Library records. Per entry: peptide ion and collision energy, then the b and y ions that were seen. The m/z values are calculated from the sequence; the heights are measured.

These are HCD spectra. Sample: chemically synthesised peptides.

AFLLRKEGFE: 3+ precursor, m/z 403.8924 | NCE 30
148.060 = 18 y1+ / 219.113 = 15 b2+ / 295.129 = 7 y2+ / 332.197 = 1 b3+ / 383.198 = 1 y6++ /
439.740 = 16 y7++ / 496.282 = 100 y8++ / 569.816 = 53 y9++ / 609.288 = 2 y5+ / 765.389 = 5 y6+ /
878.473 = 10 y7+ / 991.557 = 3 y8+

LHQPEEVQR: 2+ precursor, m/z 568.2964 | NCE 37
175.119 = 11 y1+ / 251.150 = 82 b2+ / 303.178 = 3 y2+ / 379.209 = 27 b3+ / 402.246 = 8 y3+ /
511.754 = 5 y8++ / 531.289 = 9 y4+ / 660.331 = 4 y5+ / 757.384 = 100 y6+ / 885.442 = 33 y7+

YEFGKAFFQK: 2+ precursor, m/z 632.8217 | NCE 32
147.113 = 44 y1+ / 275.171 = 14 y2+ / 293.113 = 88 b2+ / 422.240 = 21 y3+ / 440.182 = 6 b3+ /
486.769 = 66 y8++ / 551.290 = 37 y9++ / 569.308 = 20 y4+ / 640.345 = 38 y5+ / 696.335 = 10 b6+ /
768.440 = 17 y6+ / 825.462 = 68 y7+ / 843.404 = 9 b7+ / 972.530 = 100 y8+ / 990.472 = 12 b8+ /
1101.573 = 19 y9+

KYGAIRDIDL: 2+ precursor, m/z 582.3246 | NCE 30
132.102 = 6 y1+ / 292.166 = 12 b2+ / 349.187 = 2 b3+ / 402.722 = 10 b7++ / 420.224 = 2 b4+ /
459.264 = 8 b8++ / 516.777 = 33 b9++ / 518.277 = 1 y9++ / 533.308 = 2 b5+ / 631.341 = 6 y5+ /
744.425 = 9 y6+ / 804.436 = 5 b7+ / 815.462 = 7 y7+ / 872.484 = 100 y8+ / 917.520 = 3 b8+ /
1032.547 = 4 b9+ / 1035.547 = 96 y9+

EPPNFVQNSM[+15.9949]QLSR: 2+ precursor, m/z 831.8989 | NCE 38
175.119 = 100 y1+ / 227.103 = 41 b2+ / 262.151 = 86 y2+ / 324.155 = 10 b3+ / 375.235 = 48 y3+ /
438.198 = 3 b4+ / 503.294 = 55 y4+ / 585.267 = 10 b5+ / 650.329 = 17 y5+ / 684.335 = 10 b6+ /
737.361 = 31 y6+ / 767.378 = 14 y13++ / 812.394 = 3 b7+ / 851.404 = 45 y7+ / 926.437 = 14 b8+ /
979.463 = 90 y8+ / 1078.531 = 45 y9+ / 1225.599 = 17 y10+ / 1339.642 = 10 y11+ / 1436.695 = 21 y12+

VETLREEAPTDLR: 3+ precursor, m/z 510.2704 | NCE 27
175.119 = 1 y1+ / 229.118 = 23 b2+ / 288.203 = 31 y2+ / 301.169 = 24 y5++ / 330.166 = 2 b3+ /
336.687 = 1 y6++ / 403.230 = 2 y3+ / 429.222 = 3 b7++ / 464.740 = 2 b8++ / 504.278 = 10 y4+ /
543.781 = 2 y9++ / 600.323 = 7 y10++ / 601.330 = 22 y5+ / 650.846 = 100 y11++ / 672.367 = 3 y6+ /
715.368 = 40 y12++ / 857.436 = 3 b7+ / 928.473 = 7 b8+